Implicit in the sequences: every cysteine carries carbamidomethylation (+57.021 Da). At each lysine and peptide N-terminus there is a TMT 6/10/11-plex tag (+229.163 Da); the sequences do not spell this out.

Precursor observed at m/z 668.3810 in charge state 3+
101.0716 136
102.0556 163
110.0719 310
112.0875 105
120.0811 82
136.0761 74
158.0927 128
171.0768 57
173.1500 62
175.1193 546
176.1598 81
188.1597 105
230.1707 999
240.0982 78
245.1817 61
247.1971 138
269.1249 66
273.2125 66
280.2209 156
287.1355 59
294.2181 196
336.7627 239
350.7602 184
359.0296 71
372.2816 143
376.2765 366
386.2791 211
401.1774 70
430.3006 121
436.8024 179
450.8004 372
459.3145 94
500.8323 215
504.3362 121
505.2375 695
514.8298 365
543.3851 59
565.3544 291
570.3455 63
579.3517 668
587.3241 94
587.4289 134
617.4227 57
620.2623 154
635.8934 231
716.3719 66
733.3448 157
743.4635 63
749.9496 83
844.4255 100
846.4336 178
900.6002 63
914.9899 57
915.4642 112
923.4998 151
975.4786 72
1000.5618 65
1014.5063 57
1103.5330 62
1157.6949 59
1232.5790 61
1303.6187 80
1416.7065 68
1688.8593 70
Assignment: KLAEQELLDSNER - 0.99
PTMs: only the fixed ones | Error: +5.5 ppm | Intensity explained: 61% | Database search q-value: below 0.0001 | Precursor neutral mass: 2002.121 Da
Peaks accounted for: 230.1707 cleaved tag, 505.2375 y(4), 579.3517 b(6)++, 175.1193 y(1), 450.8004 b(4)++, 514.8298 b(5)++, 635.8934 b(7)++, 386.2791 b(3)++, 294.2181 b(1)++, 350.7602 b(2)++, 846.4336 y(7), 102.0556 imm. E, 733.3448 y(6), 620.2623 y(5), 101.0716 imm. Q, 587.4289 b(1), 158.0927 y(1)-NH3, 112.0875 imm. R-NH3, 749.9496 b(9)++, 1303.6187 y(11), 975.4786 y(8), 401.1774 y(3)-NH3, 1416.7065 y(12), 570.3455 b(6)-H2O++, 900.6002 b(4), 1103.5330 y(9), 1232.5790 y(10), 1157.6949 b(6), 287.1355 y(2)-NH3

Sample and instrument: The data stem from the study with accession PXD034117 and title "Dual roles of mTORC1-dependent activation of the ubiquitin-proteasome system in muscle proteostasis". The sample was taken from Mus musculus. Sample details: material: skeletal muscle. enzyme=trypsin. The instrument in this experiment was Q Exactive HF.